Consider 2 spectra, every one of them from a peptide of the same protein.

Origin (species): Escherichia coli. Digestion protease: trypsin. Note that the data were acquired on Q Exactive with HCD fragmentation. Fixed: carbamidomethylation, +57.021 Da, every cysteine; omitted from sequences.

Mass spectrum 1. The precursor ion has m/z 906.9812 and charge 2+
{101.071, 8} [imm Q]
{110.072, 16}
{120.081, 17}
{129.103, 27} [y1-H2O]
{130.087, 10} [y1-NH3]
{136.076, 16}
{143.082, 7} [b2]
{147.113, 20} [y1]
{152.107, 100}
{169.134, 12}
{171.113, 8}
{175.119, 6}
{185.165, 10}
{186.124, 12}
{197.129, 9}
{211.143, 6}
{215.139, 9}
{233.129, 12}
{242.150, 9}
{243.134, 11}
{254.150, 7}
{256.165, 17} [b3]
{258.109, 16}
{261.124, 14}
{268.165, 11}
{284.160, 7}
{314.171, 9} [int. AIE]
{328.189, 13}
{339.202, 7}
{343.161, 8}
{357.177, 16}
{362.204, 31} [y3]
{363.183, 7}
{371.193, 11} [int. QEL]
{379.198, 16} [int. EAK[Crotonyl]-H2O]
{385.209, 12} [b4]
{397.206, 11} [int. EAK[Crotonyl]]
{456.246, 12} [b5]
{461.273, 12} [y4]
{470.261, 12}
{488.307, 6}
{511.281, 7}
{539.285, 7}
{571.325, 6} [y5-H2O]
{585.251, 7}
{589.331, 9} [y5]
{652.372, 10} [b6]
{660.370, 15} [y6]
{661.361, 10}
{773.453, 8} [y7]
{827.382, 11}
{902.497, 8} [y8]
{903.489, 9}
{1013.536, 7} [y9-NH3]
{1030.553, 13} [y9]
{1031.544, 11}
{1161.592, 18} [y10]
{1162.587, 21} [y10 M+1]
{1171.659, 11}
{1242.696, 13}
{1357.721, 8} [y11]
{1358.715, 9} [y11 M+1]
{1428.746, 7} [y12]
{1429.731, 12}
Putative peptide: AAIEAK[Crotonyl]MQELAQVSQK
Estimated confidence: secure

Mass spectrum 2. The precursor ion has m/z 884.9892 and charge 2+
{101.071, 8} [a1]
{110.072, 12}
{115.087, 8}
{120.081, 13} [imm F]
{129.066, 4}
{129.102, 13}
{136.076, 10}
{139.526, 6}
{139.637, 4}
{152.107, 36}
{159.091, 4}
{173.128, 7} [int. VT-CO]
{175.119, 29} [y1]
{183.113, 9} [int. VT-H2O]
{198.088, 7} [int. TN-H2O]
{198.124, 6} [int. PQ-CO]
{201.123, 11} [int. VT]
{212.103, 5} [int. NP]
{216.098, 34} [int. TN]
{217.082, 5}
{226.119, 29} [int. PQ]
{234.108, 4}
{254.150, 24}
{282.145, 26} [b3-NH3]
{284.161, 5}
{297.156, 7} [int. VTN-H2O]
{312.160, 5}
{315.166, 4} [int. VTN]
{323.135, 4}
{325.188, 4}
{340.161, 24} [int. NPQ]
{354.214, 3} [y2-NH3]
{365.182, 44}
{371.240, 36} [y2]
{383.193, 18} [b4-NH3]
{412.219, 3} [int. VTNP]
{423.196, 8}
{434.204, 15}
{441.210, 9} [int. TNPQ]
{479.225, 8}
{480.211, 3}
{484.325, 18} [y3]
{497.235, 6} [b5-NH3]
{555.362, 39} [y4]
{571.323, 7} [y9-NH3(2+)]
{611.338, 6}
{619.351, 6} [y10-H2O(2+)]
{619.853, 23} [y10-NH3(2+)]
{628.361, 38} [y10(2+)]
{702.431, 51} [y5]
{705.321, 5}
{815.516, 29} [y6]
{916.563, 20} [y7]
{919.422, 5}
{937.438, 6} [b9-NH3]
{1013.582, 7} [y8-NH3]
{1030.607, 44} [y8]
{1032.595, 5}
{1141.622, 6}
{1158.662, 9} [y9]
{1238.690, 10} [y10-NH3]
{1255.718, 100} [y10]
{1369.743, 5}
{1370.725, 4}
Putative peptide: QAVTNPQNTLFAIK[Crotonyl]R
Estimated confidence: secure

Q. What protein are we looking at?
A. Chaperone protein DnaK (dnaK, P0A6Z0).

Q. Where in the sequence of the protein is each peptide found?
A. QAVTNPQNTLFAIKR (57-71), AAIEAKMQELAQVSQK (582-597).

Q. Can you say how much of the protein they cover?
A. Covered: 31 of 638 residues = 5%.